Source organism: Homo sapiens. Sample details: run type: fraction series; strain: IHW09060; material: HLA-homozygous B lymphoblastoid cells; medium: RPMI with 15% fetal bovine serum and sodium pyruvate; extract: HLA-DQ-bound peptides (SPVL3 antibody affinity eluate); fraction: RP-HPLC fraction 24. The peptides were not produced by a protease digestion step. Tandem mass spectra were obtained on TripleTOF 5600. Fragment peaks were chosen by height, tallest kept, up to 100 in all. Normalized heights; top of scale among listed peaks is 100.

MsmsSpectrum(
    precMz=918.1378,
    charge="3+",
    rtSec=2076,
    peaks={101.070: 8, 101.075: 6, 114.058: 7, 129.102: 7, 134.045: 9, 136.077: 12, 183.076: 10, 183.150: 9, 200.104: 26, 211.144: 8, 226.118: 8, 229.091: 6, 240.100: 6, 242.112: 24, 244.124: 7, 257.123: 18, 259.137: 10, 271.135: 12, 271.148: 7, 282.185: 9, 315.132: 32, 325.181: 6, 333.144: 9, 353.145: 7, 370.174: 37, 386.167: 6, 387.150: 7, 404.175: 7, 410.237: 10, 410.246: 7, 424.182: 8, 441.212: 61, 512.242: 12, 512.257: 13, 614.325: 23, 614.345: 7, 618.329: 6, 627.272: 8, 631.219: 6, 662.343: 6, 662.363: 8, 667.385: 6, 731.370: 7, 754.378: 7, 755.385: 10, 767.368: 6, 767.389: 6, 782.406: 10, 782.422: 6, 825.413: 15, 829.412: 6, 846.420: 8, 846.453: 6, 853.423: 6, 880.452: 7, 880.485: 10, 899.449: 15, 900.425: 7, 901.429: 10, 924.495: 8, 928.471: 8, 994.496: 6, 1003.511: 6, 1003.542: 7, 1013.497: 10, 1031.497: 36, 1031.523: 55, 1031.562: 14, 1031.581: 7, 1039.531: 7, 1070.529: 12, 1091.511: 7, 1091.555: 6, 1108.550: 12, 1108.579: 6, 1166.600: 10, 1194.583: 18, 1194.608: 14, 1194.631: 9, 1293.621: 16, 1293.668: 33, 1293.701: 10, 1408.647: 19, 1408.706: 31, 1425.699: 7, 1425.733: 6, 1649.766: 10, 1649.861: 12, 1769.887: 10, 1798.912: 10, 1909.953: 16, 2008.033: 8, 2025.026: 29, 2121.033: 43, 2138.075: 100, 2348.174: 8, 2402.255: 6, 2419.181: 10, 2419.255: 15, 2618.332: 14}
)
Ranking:
* [Acetyl]-AQQAADKYLYVDKNFINNPLAQAD - 0.99
Chemical formula: C123H186N32O40 | Monoisotopic mass: 2751.3504 Da | Error: +14.9 ppm | Bonds covered: 17 of 23 | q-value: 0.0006 | Protein: Myosin-9 (MYH9, P35579) | Residues: 2-25 | Protein's organism: Homo sapiens | Observed mass: 2751.392 Da | Residues whose order the peaks leave open: Y8-L9, K13-F15, I16-N17, P19-L20, Q22-A23
Annotated peaks: y1 = 134.045; y3 = 333.144; y4 = 404.175; y6 = 614.325; y23^3+ = 880.452; b1 = 114.058; b2 = 242.112; b3 = 370.174; b4 = 441.212; b5 = 512.242; b6 = 627.272; b7 = 755.385; b9 = 1031.523; b10 = 1194.583; b11 = 1293.668; b12 = 1408.647; b15^2+ = 899.449; b17 = 2025.026; y3-H2O = 315.132; y4-H2O = 386.167; y4-NH3 = 387.150; b3-NH3 = 353.145; b4-NH3 = 424.182; b8-H2O = 900.425; b8-NH3 = 901.429; b9-H2O = 1013.497; b17-NH3 = 2008.033; b18-H2O = 2121.033; b20-NH3^2+ = 1166.600; b21-H2O = 2402.255; PL-CO internal = 183.150; QA internal = 200.104; PL internal = 211.144; NN internal = 229.091; QQ internal = 257.123; PLA internal = 282.185; PLAQ internal = 410.246; immonium Q = 101.070; immonium Y = 136.077